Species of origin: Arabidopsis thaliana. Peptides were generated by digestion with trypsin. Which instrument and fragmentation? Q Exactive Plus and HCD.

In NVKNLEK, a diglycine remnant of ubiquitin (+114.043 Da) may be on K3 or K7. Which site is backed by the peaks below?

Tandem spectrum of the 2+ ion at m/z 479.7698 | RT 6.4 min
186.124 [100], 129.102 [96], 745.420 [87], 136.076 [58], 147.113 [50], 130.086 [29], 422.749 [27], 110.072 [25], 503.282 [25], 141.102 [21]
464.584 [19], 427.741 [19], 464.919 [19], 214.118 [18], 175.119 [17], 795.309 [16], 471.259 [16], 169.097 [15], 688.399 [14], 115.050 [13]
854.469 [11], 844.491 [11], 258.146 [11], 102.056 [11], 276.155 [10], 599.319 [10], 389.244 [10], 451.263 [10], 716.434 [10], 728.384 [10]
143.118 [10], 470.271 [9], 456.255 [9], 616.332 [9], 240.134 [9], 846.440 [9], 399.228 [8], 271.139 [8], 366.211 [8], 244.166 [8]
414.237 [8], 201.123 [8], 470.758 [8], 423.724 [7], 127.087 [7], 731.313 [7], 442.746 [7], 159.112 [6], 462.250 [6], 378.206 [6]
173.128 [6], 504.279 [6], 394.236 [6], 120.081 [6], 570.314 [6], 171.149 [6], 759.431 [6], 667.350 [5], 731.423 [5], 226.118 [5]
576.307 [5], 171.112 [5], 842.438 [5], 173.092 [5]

Localization to K3 is in line with y1 at 147.113, y2 at 276.155 and y3 at 389.244; localization to K7 is not. Site assignment: K3 (NVK[+114.0429]NLEK).

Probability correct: 99%
Assigned peaks: 186.124 = a2, 129.102 = y1-H2O, 745.420 = y5, 147.113 = y1, 130.086 = y1-NH3, 422.749 = y6++, 503.282 = y4, 214.118 = b2, 471.259 = prec-NH3++, 844.491 = y6, 258.146 = y2-H2O, 102.056 = immonium E, 276.155 = y2, 599.319 = internal K[+114.0429]NLE, 389.244 = y3, 728.384 = y5-NH3, 470.271 = internal K[+114.0429]NL, 456.255 = b3, 414.237 = y6-NH3++, 470.758 = prec-H2O++